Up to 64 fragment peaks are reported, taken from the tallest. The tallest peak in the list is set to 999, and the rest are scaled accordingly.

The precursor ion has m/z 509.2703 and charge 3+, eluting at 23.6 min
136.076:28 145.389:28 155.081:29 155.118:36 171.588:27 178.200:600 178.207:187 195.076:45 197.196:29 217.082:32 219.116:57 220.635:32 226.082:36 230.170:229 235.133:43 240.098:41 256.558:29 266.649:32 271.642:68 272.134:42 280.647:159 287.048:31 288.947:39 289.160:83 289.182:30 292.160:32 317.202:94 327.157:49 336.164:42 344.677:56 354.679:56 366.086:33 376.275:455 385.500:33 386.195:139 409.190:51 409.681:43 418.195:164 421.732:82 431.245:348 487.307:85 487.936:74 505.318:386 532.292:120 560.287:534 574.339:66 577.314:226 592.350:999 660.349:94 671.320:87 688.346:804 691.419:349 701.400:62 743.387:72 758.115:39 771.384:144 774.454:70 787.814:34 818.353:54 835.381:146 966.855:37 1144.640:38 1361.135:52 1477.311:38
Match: (tmt)-SNEQM(ox)VSEK(tmt) (secure, 99%)
PTMs: a TMT 6/10/11-plex tag on the N-terminus, oxidation on M5 and a TMT 6/10/11-plex tag on K9
Calculated mass: 1524.7860 Da
Error: +2.0 ppm
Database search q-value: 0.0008
From protein: Calpastatin (Cast, P51125)
Residues: 165-173
Taxon: Mus musculus
Neutral mass: 1524.789 Da
Order not shown by the fragments: none
Labelled peaks: 217.082 (SE internal), 230.170 (whole tag), 317.202 (b1), 376.275 (y1), 431.245 (b2), 487.307 (y2-H2O), 487.936 (precursor-CH4SO+++), 505.318 (y2), 532.292 (a3), 560.287 (b3), 574.339 (y3-H2O), 592.350 (y3), 660.349 (a4), 671.320 (b4-NH3), 688.346 (b4), 691.419 (y4), 771.384 (b5-CH4SO), 774.454 (y5-CH4SO), 818.353 (b5-NH3), 835.381 (b5)

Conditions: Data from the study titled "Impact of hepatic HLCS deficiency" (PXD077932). The sample was obtained from Mus musculus. Recorded for this sample: run type: fraction series; material: liver; genotype: Hlcs floxed; time: 24 h fasted; tmt mix: eGFP-injected control and iCre-injected Hlcs liver knockout; fraction: 12. Cleaved with trypsin. Instrument used: Orbitrap Fusion Lumos. Fragmentation used: HCD.